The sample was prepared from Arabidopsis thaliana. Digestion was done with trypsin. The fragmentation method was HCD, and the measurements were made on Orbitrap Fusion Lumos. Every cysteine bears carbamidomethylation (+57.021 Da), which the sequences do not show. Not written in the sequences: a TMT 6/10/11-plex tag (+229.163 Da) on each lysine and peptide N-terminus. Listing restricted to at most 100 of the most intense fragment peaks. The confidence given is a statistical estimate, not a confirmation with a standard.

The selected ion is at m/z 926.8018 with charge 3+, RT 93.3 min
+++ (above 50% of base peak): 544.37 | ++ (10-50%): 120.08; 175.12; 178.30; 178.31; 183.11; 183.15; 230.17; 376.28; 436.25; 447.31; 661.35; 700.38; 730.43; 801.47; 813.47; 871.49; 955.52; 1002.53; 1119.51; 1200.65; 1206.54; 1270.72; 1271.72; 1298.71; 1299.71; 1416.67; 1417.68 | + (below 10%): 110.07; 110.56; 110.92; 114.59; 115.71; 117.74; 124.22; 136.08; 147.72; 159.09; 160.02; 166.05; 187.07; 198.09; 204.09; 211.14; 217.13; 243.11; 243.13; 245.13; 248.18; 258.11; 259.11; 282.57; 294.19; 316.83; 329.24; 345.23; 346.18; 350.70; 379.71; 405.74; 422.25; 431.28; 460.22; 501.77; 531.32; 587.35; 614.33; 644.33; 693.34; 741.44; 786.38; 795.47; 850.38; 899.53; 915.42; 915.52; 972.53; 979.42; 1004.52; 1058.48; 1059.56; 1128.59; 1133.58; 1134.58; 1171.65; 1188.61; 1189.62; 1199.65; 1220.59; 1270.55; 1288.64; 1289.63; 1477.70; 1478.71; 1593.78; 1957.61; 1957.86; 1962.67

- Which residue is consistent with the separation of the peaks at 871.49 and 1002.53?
  They sit 131.04 apart, and that matches methionine (M) (residue mass 131.04).

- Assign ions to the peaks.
  cleaved tag 230.17 | internal-GNA 243.11 | internal-AGE 258.11 | internal-SGN 259.11 | y1 376.28 | y2 447.31 | y3 544.37 | b4-17 644.33 | b4 661.35 | y5 730.43 | y6 801.47 | b6 871.49 | y8 972.53 | b7 1002.53 | y9 1059.56 | b8 1133.58 | b8 13C 1134.58 | y10 1188.61 | y10 13C 1189.62 | b12 1477.70 | b12 13C 1478.71

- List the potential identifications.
  M(+15.99)GINPIMMSAGELESGNAGEPAK (confidence 0.99)

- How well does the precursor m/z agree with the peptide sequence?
  Expected m/z 926.8007; deviation +1.2 ppm.